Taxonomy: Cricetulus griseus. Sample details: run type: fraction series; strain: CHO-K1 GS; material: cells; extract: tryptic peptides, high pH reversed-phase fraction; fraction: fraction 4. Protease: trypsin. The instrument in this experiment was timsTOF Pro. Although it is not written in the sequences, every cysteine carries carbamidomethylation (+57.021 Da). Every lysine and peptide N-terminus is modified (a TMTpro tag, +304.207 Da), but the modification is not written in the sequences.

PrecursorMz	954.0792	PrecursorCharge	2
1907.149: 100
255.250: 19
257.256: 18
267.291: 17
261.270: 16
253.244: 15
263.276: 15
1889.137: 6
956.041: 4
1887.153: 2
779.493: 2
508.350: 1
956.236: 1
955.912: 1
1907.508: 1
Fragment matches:
  508.350 y2
  779.493 y5
  1907.149 precursor
Peptide matches:
1. ALQNNGILGITGK: 0.60